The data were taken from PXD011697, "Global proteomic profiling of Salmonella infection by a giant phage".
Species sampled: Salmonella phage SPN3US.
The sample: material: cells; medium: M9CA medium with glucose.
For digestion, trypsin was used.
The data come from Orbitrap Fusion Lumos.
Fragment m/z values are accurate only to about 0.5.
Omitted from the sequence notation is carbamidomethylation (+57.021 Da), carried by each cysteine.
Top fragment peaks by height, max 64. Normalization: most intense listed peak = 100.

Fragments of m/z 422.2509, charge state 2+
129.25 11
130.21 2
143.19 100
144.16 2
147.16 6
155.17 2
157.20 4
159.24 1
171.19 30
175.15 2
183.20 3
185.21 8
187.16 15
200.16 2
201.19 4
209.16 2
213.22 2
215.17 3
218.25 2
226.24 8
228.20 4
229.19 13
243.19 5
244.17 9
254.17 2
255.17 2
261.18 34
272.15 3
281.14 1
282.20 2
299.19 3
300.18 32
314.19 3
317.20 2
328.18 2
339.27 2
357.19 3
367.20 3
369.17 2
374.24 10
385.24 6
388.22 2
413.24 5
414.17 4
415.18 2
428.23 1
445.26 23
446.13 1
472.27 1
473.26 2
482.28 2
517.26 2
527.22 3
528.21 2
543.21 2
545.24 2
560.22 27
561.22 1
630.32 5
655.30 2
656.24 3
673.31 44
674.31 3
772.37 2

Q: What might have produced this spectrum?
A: AVLDALNK (confidence 0.99)

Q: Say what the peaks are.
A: 129.25: y1-H2O, 143.19: a2, 147.16: y1, 171.19: b2, 243.19: y2-H2O, 244.17: y2-NH3, 261.18: y2, 357.19: y3-NH3, 374.24: y3, 413.24: p-H2O++, 445.26: y4, 446.13: y4 iso1, 543.21: y5-NH3, 560.22: y5, 561.22: y5 iso1, 673.31: y6, 674.31: y6 iso1